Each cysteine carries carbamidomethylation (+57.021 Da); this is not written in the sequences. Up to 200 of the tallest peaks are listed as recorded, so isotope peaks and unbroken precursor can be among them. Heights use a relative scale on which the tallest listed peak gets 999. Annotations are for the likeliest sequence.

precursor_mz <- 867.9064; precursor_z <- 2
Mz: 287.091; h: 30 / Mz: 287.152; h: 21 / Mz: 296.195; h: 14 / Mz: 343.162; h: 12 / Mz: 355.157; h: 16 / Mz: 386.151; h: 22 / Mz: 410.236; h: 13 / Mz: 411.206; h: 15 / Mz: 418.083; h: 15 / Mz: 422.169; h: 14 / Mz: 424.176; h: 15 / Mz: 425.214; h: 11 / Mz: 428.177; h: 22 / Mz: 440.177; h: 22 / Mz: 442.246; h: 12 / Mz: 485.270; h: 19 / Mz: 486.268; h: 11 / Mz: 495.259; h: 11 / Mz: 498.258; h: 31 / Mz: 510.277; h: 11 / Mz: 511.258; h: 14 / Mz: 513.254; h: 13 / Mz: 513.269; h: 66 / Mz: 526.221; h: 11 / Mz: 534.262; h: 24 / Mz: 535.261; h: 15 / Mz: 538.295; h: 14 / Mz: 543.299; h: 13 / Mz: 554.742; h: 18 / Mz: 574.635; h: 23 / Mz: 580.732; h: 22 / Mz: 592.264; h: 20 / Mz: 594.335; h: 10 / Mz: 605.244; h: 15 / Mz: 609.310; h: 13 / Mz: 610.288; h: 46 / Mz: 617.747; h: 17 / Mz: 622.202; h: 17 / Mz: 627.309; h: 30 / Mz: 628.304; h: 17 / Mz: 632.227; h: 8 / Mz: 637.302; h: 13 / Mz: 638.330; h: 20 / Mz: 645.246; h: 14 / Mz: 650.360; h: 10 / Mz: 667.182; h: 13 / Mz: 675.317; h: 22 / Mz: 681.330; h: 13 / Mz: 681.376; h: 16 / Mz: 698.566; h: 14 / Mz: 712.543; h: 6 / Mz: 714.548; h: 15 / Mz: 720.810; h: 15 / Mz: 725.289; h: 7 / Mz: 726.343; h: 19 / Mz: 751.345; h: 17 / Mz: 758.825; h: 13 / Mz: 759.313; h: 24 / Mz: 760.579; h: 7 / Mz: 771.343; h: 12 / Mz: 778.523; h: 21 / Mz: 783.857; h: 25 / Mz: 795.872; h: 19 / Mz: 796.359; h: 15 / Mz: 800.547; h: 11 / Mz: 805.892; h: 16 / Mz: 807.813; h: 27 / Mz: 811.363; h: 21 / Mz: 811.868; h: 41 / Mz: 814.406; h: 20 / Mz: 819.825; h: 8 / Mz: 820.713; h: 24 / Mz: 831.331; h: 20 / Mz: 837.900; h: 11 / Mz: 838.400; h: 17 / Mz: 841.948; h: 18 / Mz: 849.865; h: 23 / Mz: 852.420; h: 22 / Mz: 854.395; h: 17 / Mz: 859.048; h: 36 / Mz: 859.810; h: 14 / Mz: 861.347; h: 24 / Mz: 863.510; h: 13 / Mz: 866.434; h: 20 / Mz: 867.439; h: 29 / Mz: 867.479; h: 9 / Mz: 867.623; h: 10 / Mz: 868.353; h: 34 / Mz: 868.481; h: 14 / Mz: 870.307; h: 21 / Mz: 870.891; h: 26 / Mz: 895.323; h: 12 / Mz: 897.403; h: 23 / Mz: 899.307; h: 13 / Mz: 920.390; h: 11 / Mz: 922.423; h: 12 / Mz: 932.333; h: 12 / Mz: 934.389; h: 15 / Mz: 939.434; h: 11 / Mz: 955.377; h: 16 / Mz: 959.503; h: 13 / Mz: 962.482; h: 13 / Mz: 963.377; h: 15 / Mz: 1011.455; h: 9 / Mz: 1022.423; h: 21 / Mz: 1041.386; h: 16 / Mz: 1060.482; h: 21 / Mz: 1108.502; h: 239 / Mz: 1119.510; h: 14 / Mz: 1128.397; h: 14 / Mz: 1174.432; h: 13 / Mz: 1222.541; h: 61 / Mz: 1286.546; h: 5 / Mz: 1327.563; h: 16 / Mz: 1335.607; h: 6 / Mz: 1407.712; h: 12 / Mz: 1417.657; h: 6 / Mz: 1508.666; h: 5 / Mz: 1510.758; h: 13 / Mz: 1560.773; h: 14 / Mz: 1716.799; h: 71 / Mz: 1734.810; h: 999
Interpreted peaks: 534.262 (y5); 681.330 (y6); 796.359 (y7); 897.403 (y8); 1011.455 (y9); 1108.502 (y10); 1222.541 (y11); 811.363 (y16++); 343.162 (b4); 513.269 (b6); 627.309 (b7); 838.400 (b9); 495.259 (b6-H2O); 610.288 (b7-NH3); 922.423 (b10-NH3); 485.270 (a6); 1734.810 (precursor); 535.261 (y5 iso1); 811.868 (y16++ iso1)
Possible identities:
1. IGGDGLNPNTDFSQGSR (near certain, 99%)
Molecular formula: C71H111N23O28
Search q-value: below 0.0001
Precursor neutral mass: 1733.798 Da
Cleavage: one end was not made by the enzyme

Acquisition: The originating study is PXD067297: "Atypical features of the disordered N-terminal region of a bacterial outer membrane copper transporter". Sample organism: Caulobacter vibrioides NA1000. The sample: strain: NA1000; medium: PYE. The protease here was trypsin. What were the spectra measured on? timsTOF Pro.